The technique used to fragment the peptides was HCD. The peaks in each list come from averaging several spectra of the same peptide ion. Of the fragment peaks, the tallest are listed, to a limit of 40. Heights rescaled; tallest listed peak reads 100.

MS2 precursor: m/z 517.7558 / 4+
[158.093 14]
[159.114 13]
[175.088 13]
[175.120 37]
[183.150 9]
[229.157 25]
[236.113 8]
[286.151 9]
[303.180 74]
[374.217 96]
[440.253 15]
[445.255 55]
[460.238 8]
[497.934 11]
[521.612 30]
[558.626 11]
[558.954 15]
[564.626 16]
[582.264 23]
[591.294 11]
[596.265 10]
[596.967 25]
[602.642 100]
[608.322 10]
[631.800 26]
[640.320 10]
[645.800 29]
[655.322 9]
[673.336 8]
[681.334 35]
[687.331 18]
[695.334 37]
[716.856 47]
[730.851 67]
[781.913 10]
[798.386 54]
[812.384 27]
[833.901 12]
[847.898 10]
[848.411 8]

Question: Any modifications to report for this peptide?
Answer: Yes (a potassium ion in place of a proton on E4).

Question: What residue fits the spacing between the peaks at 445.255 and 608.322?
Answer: Gap 163.067: tyrosine (Y), residue mass 163.063.

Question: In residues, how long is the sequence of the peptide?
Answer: Peptide length = 19 residues.

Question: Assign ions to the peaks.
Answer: 175.120 y(1) | 303.180 y(3) | 374.217 y(4) | 445.255 y(5) | 608.322 y(6) | 564.626 y(16) 3+ | 602.642 y(17) 3+ | 596.265 b(10) 2+ | 645.800 b(11) 2+ | 695.334 b(12) 2+ | 730.851 b(13) 2+ | 812.384 b(14) 2+ | 847.898 b(15) 2+ | 158.093 y(1)-NH3 | 286.151 y(3)-NH3 | 591.294 y(6)-NH3 | 848.411 b(15) 2+ M+1

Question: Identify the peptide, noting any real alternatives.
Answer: DFNEALVHQVVVAYAAGAR with a potassium ion in place of a proton (+37.956 Da) (unlocalised) - secure, 99%

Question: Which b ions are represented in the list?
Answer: b10, b11, b12, b13, b14 and b15.

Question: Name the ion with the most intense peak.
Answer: The identity of the m/z 602.642 peak is y(17) 3+: the last 17 residues (NEALVHQVVVAYAAGAR), charge 3+.